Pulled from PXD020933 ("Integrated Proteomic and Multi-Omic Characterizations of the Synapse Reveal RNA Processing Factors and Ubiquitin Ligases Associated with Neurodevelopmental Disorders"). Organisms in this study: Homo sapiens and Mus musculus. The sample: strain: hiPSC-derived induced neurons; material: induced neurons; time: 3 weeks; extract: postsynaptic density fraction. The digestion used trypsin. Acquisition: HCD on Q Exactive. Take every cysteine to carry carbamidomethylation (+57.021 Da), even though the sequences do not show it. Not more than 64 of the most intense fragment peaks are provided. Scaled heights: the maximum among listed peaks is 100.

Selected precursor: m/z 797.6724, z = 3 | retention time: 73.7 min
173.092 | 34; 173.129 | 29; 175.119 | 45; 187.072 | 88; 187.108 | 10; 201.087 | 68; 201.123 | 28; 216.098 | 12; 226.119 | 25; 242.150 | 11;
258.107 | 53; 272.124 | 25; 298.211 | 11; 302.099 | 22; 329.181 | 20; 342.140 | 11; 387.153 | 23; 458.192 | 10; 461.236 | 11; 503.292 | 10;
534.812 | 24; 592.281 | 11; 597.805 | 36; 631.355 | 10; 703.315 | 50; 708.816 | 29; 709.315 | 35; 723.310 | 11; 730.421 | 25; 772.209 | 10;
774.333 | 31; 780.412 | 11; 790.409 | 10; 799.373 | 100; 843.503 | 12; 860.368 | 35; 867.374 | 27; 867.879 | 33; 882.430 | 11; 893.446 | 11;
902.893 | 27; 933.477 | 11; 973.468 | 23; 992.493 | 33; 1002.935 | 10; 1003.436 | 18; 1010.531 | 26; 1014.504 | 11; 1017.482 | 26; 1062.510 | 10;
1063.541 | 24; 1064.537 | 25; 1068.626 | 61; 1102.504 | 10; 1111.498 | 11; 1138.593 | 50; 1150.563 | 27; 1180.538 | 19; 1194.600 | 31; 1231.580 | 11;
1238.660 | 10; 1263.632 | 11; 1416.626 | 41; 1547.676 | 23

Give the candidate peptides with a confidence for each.
DAAEAEAWMGEQELHMMGQEK (confidence 99%)

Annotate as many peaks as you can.
b2 = 187.072, b3 = 258.107, int. AAE = 272.124, b4 = 387.153, b5 = 458.192, y4 = 461.236, y5 = 592.281, y12²⁺ = 708.816, y12²⁺ M+1 = 709.315, y6 = 723.310, y13²⁺ = 774.333, y7 = 860.368, y14²⁺ = 867.374, y14²⁺ M+1 = 867.879, y15²⁺ = 902.893, y8 = 973.468, y17²⁺ = 1002.935, y17²⁺ M+1 = 1003.436, y9 = 1102.504, y12 = 1416.626, y13 = 1547.676

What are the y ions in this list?
y4, y5, y6, y7, y8, y9, y12, y13, y14, y15 and y17.

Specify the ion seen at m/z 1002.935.
At m/z 1002.935 the ion is y17²⁺, which denotes the last 17 residues (AEAWMGEQELHMMGQEK), charge 2+.

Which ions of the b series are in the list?
b2, b3, b4 and b5.